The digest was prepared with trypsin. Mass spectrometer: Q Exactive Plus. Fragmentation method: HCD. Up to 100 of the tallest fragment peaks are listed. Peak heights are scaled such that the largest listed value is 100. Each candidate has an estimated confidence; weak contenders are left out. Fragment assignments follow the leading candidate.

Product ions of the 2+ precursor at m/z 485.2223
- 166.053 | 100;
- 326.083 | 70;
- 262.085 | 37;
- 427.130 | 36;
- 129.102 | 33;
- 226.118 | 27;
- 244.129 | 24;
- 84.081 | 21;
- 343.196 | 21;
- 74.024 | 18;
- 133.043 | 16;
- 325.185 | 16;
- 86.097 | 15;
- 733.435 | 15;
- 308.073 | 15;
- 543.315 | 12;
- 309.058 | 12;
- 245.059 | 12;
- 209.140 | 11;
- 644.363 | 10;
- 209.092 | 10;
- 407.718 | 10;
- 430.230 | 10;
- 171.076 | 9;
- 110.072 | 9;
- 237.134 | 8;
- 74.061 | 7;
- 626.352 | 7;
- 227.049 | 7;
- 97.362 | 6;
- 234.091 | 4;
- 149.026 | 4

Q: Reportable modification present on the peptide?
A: Yep: carbamidomethylation on C7 and oxidation on M8.

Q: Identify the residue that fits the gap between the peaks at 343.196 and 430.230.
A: The residue mass of serine (S) is 87.032, which matches the gap of 87.034.

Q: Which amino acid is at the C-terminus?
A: Methionine (M).

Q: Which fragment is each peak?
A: T immonium (74.061), K-NH3 immonium (84.081), L/I immonium (86.097), C(cam) immonium (133.043), y1 (166.053), b2-H2O (226.118), b2 (244.129), y2-CH4SO (262.085), y2-H2O (308.073), b3-H2O (325.185), y2 (326.083), b3 (343.196), y3 (427.130), b4 (430.230), b5 (543.315), b6-H2O (626.352), b6 (644.363)

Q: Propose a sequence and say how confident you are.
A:
1. DKVSLTC[+57.0215]M[+15.9949], high

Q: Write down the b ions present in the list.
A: b2, b3, b4, b5 and b6.

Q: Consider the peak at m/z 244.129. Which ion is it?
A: The ion at m/z 244.129 is b2, corresponding to the first 2 residues (DK), charge 1+.

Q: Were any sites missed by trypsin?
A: Count: 1. Location: after K2.